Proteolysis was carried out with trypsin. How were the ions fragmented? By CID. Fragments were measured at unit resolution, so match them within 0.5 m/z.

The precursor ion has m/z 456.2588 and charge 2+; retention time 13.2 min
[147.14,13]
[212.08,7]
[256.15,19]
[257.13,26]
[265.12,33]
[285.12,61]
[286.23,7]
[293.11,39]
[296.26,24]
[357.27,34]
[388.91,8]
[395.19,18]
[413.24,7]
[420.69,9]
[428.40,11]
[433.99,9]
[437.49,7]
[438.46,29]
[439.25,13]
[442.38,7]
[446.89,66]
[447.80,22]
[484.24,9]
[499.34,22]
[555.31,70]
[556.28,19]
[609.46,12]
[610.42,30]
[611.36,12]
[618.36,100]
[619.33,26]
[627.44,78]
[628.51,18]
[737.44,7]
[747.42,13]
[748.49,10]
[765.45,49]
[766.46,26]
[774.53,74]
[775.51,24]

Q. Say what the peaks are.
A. y1 +K (147.14), y3 +PI (357.27), y4 +A (428.40), y5 +A (499.34), y6 +Q (627.44), y7 +F (774.53), b2 +HF (285.12), b3 +Q (413.24), b4 +A (484.24), b5 +A (555.31), b7 +PI (765.45), y6-NH3 (610.42), b3-H2O (395.19), b7-H2O (747.42), a2 (257.13), a7 (737.44), b5 M+1 (556.28), y6-NH3 M+1 (611.36), y6 M+1 (628.51), b7 M+1 (766.46), y7 M+1 (775.51)

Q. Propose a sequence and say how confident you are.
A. {"HFQAAPIK": "confident, 99%"}

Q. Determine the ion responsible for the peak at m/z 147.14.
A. The peak at m/z 147.14 comes from y1, that is, the last residue (K), charge 1+.